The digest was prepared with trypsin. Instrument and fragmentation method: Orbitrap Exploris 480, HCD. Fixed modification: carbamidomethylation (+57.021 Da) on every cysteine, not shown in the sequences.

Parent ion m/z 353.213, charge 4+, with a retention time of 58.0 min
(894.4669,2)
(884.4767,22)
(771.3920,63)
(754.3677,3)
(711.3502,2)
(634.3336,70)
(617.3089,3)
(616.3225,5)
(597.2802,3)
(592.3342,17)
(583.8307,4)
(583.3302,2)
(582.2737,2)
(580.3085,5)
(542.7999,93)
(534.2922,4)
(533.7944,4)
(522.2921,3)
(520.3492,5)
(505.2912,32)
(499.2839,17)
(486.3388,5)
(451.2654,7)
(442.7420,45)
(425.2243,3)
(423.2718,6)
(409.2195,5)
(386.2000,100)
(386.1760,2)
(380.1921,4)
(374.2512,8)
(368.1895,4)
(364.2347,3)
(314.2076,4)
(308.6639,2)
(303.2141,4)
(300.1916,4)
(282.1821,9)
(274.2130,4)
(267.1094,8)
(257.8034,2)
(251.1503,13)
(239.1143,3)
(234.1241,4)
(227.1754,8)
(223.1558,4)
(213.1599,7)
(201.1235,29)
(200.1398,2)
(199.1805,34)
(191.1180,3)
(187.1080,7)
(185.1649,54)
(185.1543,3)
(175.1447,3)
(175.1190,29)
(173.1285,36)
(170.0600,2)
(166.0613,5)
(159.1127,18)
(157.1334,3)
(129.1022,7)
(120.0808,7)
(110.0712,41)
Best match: ILVSLLHEMAKR, 0.99
Calculated monoisotopic mass: 1408.8224 Da | Share of listed intensity explained: 90% | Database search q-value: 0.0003 | Measured neutral mass: 1408.823 Da
Peak identities: {"immonium H": 110.0712, "VS-CO internal": 159.1127, "SL-CO internal": 173.1285, "y1": 175.1190, "LV-CO internal": 185.1649, "VS internal": 187.1080, "a2": 199.1805, "AK internal": 200.1398, "SL internal": 201.1235, "LV internal": 213.1599, "LH-CO internal": 223.1558, "b2": 227.1754, "HE-CO internal": 239.1143, "LH internal": 251.1503, "y6(3+)": 257.8034, "HE internal": 267.1094, "LVS-H2O internal": 282.1821, "LVS internal": 300.1916, "y2": 303.2141, "y5-H2O(2+)": 308.6639, "SLL internal": 314.2076, "LLH internal": 364.2347, "y3": 374.2512, "LHE internal": 380.1921, "y6(2+)": 386.2000, "y7(2+)": 442.7420, "SLLH internal": 451.2654, "y8(2+)": 499.2839, "y4": 505.2912, "y9-H2O(2+)": 533.7944, "y9-NH3(2+)": 534.2922, "y9(2+)": 542.7999, "y10-H2O(2+)": 583.3302, "y10(2+)": 592.3342, "y5-H2O": 616.3225, "y5-NH3": 617.3089, "y5": 634.3336, "y6-NH3": 754.3677, "y6": 771.3920, "y7": 884.4767}